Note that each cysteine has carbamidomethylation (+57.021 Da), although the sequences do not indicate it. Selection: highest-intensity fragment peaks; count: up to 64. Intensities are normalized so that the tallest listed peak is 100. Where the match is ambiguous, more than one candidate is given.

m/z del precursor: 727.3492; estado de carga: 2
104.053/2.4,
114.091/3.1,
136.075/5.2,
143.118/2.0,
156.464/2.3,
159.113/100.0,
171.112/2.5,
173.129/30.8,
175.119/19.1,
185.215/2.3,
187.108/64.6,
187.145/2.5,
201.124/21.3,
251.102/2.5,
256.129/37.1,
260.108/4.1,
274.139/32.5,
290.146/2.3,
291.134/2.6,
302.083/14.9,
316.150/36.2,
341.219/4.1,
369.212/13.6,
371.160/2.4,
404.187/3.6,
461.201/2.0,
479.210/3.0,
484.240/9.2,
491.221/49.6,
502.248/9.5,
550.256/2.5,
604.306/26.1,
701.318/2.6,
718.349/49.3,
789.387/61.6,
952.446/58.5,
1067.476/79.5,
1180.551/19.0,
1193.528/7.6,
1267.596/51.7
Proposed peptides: {"SVSLDYANLSNDR": "99%"}
Calculated monoisotopic mass: 1452.6845 Da
Error: -0.4 ppm
Backbone bonds with an ion: 11 of 12
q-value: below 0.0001
Protein match: Uncharacterized protein (BSQ49_12265, A0A3Q8CB25)
Species: Liquorilactobacillus hordei
Precursor neutral mass: 1452.684 Da
Residues the ladder does not order: S1-V2
Annotation:
104.053/2.4 [none],
114.091/3.1 [none],
136.075/5.2 [immonium Y],
143.118/2.0 [none],
156.464/2.3 [none],
159.113/100.0 [a2],
171.112/2.5 [none],
173.129/30.8 [internal SL-CO],
175.119/19.1 [y1],
185.215/2.3 [none],
187.108/64.6 [b2],
187.145/2.5 [none],
201.124/21.3 [internal SL],
251.102/2.5 [none],
256.129/37.1 [b3-H2O],
260.108/4.1 [none],
274.139/32.5 [b3],
290.146/2.3 [y2],
291.134/2.6 [none],
302.083/14.9 [none],
316.150/36.2 [internal SLD],
341.219/4.1 [none],
369.212/13.6 [b4-H2O],
371.160/2.4 [none],
404.187/3.6 [y3],
461.201/2.0 [none],
479.210/3.0 [none],
484.240/9.2 [b5-H2O],
491.221/49.6 [y4],
502.248/9.5 [b5],
550.256/2.5 [none],
604.306/26.1 [y5],
701.318/2.6 [y6-NH3],
718.349/49.3 [y6],
789.387/61.6 [y7],
952.446/58.5 [y8],
1067.476/79.5 [y9],
1180.551/19.0 [y10],
1193.528/7.6 [none],
1267.596/51.7 [y11]

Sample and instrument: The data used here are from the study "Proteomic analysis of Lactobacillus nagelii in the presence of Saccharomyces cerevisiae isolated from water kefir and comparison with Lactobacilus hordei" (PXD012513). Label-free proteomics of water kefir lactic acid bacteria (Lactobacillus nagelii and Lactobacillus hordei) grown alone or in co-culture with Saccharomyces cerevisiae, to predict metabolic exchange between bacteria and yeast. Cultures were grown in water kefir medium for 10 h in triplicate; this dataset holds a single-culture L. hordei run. The sample: organism: Liquorilactobacillus hordei; strain: TMW 1.1822; material: whole culture cells; treatment: none (single culture); time: 10 hour; medium: water kefir medium. enzyme=trypsin. Spectra were acquired by HCD fragmentation; the instrument was Q Exactive HF.